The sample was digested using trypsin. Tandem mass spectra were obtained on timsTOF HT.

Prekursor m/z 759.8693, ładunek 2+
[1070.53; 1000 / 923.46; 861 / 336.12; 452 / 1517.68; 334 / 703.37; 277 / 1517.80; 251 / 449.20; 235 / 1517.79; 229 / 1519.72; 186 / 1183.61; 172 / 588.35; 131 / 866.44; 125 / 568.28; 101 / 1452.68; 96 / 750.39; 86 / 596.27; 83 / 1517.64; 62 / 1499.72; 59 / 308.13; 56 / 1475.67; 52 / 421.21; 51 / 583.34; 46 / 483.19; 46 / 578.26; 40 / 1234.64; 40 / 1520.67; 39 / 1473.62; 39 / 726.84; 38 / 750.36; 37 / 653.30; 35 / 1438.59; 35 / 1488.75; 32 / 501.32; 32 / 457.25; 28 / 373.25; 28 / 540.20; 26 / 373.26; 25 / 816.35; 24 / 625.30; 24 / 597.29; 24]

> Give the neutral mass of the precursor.
By the relation M = (m/z − 1.00728) × 2, M is 1517.724 Da.

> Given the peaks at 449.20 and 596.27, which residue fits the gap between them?
The spacing comes out at 147.07. That corresponds to phenylalanine (F), residue mass 147.07.

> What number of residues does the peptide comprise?
It contains 13 residues.

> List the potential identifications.
DGYIFGYDSQVVR, confident, 99%

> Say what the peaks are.
y9 1070.53
y8 923.46
b3 336.12
y6 703.37
b4 449.20
y10 1183.61
y5 588.35
y7 866.44
a5 568.28
b5 596.27
a3 308.13
a4 421.21
internal-FGYD 483.19
b5-H2O 578.26
b6 653.30
y4 501.32
y3 373.25
b7 816.35
a6 625.30

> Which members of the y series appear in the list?
y3, y4, y5, y6, y7, y8, y9 and y10.

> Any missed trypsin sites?
None were missed.

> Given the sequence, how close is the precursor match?
The calculated m/z equals 759.8648; accordingly, the error equals +5.9 ppm.